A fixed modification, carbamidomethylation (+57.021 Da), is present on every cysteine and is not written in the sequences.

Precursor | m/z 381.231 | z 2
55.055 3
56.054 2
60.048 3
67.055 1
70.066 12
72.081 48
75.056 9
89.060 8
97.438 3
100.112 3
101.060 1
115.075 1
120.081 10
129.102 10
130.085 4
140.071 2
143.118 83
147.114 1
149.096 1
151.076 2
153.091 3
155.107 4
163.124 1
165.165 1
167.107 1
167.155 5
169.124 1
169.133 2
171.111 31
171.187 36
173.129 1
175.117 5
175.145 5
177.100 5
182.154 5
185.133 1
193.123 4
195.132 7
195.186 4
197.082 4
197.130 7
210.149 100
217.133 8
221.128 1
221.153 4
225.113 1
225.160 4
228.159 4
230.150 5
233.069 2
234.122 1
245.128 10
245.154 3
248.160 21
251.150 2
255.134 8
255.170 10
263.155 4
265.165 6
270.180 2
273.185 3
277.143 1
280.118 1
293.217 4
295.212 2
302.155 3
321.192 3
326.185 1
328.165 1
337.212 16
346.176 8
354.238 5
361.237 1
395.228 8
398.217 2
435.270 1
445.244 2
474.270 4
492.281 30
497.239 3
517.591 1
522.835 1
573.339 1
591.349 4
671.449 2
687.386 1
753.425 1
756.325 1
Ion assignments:
147.114,y1 +K
248.160,y2 +T
395.228,y3 +F
492.281,y4 +P
591.349,y5 +V
171.111,b2 +GI
270.180,b3 +V
129.102,y1-18
130.085,y1-17
230.150,y2-18
474.270,y4-18
573.339,y5-18
143.118,a2
169.133,VP-28 internal
197.130,VP internal
217.133,PF-28 internal
245.128,PF internal
328.165,PFT-18 internal
346.176,PFT internal
445.244,VPFT internal
70.066,imm(P)
72.081,imm(V)
120.081,imm(F)
Best candidate: GIVPFTK 99%
Chemical formula: C37H60N8O9; Intensity explained: 48%; Backbone bonds with an ion: 5 of 6; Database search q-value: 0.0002

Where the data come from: The study examines the role of acylamino acid-releasing enzymes (AARE), proteases acting on oxidized proteins, in plant ageing in the moss Physcomitrella and in Arabidopsis. Proteomics here covers immunoprecipitations of Citrine-tagged PpAARE isoforms from Physcomitrella protonema to identify the tagged protein and its interaction partners, including other AARE isoforms. Conditions of this sample: organism: Physcomitrella patens. Protease: trypsin. Tandem mass spectra were obtained on Q Exactive.